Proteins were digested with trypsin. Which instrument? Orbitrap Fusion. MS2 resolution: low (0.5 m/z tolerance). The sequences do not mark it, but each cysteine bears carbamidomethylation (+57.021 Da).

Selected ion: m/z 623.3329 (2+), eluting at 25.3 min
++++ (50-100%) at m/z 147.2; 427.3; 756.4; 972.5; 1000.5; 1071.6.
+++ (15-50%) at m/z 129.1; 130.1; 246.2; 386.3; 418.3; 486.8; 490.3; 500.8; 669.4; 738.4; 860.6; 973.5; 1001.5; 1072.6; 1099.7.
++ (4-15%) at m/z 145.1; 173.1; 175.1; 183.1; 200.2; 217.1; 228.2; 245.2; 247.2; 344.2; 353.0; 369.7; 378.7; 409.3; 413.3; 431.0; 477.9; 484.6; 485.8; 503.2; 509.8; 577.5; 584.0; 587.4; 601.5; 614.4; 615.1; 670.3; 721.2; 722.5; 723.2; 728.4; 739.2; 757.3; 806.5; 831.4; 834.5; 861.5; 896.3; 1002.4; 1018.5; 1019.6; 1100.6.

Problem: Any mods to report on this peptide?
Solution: None.

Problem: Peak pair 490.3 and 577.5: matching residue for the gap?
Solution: A residue mass of 87.0, that of serine (S), matches the observed gap of 87.2.

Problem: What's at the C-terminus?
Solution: Lysine (K).

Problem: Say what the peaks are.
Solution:
  129.1 y1-H2O
  145.1 a2
  147.2 y1
  173.1 b2
  228.2 y2-H2O
  246.2 y2
  378.7 b8²⁺
  386.3 b4
  427.3 b9²⁺
  431.0 y8²⁺
  490.3 y4
  500.8 b10²⁺
  577.5 y5
  614.4 prec-H2O²⁺
  669.4 b7
  670.3 b7 13C
  728.4 a8
  738.4 b8-H2O
  739.2 b8-H2O 13C
  756.4 b8
  757.3 b8 13C
  860.6 y8
  861.5 y8 13C
  1000.5 b10
  1001.5 b10 13C
  1099.7 b11
  1100.6 b11 13C

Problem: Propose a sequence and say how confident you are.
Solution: {"ATGRPGESPFVK": "99%"}

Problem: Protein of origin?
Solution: Cytochrome bc1 complex Rieske iron-sulfur subunit (qcrA, I7GD61), residues 257 to 268 (other genes whose proteins hold it: 1).

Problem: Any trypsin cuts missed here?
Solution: No missed sites.

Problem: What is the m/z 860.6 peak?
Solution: The ion y8 gives the peak at m/z 860.6; it corresponds to the last 8 residues (PGESPFVK), charge 1+.

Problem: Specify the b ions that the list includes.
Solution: b2, b4, b7, b8, b9, b10 and b11.